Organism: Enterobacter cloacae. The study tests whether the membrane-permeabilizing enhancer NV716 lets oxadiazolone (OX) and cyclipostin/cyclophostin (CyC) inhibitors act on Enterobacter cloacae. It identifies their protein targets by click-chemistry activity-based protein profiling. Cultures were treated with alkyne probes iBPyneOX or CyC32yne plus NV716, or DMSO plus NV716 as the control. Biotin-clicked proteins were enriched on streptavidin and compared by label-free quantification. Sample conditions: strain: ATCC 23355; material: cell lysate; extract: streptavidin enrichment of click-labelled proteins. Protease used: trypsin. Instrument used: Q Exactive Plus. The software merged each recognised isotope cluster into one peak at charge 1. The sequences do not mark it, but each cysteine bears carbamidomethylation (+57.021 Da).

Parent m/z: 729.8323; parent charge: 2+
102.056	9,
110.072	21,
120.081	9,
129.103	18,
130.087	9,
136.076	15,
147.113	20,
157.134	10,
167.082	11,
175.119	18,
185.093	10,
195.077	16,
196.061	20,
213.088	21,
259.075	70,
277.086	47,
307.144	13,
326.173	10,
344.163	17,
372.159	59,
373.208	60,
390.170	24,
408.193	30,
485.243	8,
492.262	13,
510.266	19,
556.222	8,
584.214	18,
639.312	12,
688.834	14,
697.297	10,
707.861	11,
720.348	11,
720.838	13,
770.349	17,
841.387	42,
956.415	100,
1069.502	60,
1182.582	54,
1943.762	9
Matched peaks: 956.415 is y8, 259.075 is b2-H2O, 1069.502 is y9, 373.208 is y3, 372.159 is b3-H2O, 1182.582 is y10, 277.086 is b2, 841.387 is y7, 390.170 is b3, 110.072 is Imm-H, 213.088 is b2-CH4SO, 147.113 is y1, 510.266 is y4, 129.103 is y1-H2O, 770.349 is y6, 492.262 is y4-H2O, 639.312 is y5, 326.173 is b3-CH4SO, 102.056 is a1, 130.087 is y1-NH3, 485.243 is b4-H2O
Match: EM[Oxidation]LLDAMEHPEK (confidence 99%)
Modifications: oxidation on M2 | Molecular formula: C61H99N15O22S2 | Precursor error: -2.1 ppm | Intensity explained: 73% | Bonds covered: 9 of 11